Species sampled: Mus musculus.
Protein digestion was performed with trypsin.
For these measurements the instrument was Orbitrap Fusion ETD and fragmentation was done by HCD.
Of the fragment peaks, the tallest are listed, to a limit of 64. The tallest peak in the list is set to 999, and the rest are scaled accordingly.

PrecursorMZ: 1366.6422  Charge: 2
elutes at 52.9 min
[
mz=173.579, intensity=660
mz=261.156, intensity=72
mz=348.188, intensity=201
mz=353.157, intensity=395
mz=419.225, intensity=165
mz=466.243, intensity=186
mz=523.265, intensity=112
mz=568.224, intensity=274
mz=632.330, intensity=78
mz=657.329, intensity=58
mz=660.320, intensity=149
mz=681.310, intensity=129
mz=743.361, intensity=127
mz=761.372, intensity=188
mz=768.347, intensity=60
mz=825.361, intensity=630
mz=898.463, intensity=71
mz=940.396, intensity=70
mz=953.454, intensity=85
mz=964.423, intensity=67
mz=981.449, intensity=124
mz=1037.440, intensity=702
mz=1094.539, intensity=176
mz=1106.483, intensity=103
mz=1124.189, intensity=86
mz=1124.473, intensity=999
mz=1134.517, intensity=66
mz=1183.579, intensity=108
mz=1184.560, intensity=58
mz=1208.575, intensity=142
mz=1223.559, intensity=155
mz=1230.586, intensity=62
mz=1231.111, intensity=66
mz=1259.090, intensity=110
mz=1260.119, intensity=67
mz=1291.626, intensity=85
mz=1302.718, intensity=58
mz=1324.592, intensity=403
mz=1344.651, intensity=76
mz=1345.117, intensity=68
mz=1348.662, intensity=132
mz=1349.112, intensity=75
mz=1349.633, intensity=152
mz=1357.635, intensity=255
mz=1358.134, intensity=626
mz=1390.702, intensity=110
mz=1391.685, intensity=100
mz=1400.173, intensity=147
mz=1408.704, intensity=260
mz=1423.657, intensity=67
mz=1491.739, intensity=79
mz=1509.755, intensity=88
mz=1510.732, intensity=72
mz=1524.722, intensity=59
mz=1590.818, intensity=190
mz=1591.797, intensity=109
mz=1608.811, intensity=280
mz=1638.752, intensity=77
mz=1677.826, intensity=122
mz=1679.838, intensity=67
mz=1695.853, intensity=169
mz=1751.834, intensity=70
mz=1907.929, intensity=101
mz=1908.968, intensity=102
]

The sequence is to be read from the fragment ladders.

The precursor m/z of 1366.6422 at charge 2+ translates to a neutral mass of 2731.270 Da.

y ions in order from the C-terminus, measured from water plus a proton (19.018):
y ion 261.156: +242.138 = maybe E + L/I, or K + N; order not shown
y ion 348.188: +87.032 = S
y ion 419.225: +71.037 = A
y ion 568.224: +148.999 = C(+45.99)
y ion 681.310: +113.086 = L/I
y ion 768.347: +87.037 = S
y ion 825.361: +57.014 = G
y ion 940.396: +115.035 = D
y ion 1037.440: +97.044 = P
y ion 1124.473: +87.033 = S
y ion 1223.559: +99.086 = V
y ion 1324.592: +101.033 = T
y ion 1423.657: +99.065 = V
y ion 1524.722: +101.065 = T
y ion 1638.752: +114.030 = N
y ion 1751.834: +113.082 = L/I
Final y -> MH+: 980.44 = unidentified residues

b series from the N-terminal end, starting value H+ (1.007):
b ion 353.157: +352.150 = unidentified residues
b ion 466.243: +113.086 = L/I
b ion 523.265: +57.022 = G
b ion 660.320: +137.055 = H
b ion 761.372: +101.052 = T
b ion 981.449: +220.077 = maybe G + Y; order not shown
b ion 1094.539: +113.090 = L/I
b ion 1208.575: +114.036 = N
b ion 1408.704: +200.129 = maybe L/I + S, or T + V; order not shown
b ion 1509.755: +101.051 = T
b ion 1608.811: +99.056 = V
b ion 1695.853: +87.042 = S
b ion 1907.929: +212.076 = maybe D + P; order not shown

From these steps alone: <352.150>LGHT<220.077>LNTVTVSPDGSLC[+45.9877]AS<242.138>. L stands for leucine or isoleucine, which have the same mass.

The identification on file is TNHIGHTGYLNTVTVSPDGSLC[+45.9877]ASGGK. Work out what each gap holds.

352.150: TNH, 352.150 by calculation
220.077: GY, 220.085 by calculation
242.138: GGK, 242.138 by calculation
The peptide's calculated mass is 2731.269 Da.

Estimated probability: 0.99
Ion assignments:
ion	m/z
y12	1124.473
y11	1037.440
y9	825.361
p-NH3(2+)	1358.134
y14	1324.592
b3	353.157
b15	1608.811
y6	568.224
b13	1408.704
p-H2O(2+)	1357.635
y4	348.188
b15-H2O	1590.818
b7	761.372
b4	466.243
b10	1094.539
b16	1695.853
y5	419.225
y13	1223.559
b6	660.320
b11	1208.575
y7	681.310
b7-H2O	743.361
b9	981.449
b16-H2O	1677.826
b5	523.265
y25(2+)	1259.090
b13-H2O	1390.702
b15-NH3	1591.797
b18	1907.929
b13-NH3	1391.685
b14	1509.755
b12-H2O	1291.626
b14-H2O	1491.739
a6	632.330
y17	1638.752
y3	261.156
y18	1751.834
y10	940.396
b9-NH3	964.423
y15	1423.657
y8	768.347
y16	1524.722
b23-NH3(2+)	1184.560